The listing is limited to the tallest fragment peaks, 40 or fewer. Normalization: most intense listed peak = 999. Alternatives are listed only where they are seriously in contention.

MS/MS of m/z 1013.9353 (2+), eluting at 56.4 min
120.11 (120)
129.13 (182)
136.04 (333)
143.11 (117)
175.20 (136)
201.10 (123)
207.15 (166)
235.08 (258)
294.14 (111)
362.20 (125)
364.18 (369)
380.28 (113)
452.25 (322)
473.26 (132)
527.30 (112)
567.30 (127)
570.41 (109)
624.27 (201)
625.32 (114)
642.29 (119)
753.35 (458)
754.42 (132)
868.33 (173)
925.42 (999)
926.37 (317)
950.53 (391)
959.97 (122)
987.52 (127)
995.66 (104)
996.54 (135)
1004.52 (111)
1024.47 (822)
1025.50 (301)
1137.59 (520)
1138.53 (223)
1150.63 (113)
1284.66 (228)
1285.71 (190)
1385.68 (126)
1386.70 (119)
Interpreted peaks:
mz,ion
175.20,y1 +R
452.25,y3 +NY
567.30,y4 +D
753.35,y6 +EG
868.33,y7 +D
925.42,y8 +G
1024.47,y9 +V
1137.59,y10 +I
1284.66,y11 +F
1385.68,y12 +T
235.08,b2 +YA
364.18,b3 +E
527.30,b4 +Y
642.29,b5 +D
207.15,a2
624.27,y5 or b5-H2O
120.11,F immonium
754.42,y6 M+1
926.37,y8 M+1
1025.50,y9 M+1
1138.53,y10 M+1
1285.71,y11 M+1
1386.70,y12 M+1
Best match: YAEYDTFIVGDEGDNYR (almost certain)
Matched intensity: 72%
Bonds covered: 13 of 16
Protein match: Fibrinogen C-terminal domain-containing protein (A0A913XQX5)
Measured neutral mass: 2025.856 Da

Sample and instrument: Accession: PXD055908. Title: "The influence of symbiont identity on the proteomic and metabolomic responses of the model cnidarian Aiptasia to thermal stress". The sample was sourced from Exaiptasia diaphana. Experimental condition: material: host tissue fraction (symbionts removed). Proteolytic enzyme: trypsin. Fragmentation by HCD; spectra measured on Orbitrap Fusion Lumos. Fragment masses are of low resolution, good to about 0.5 m/z.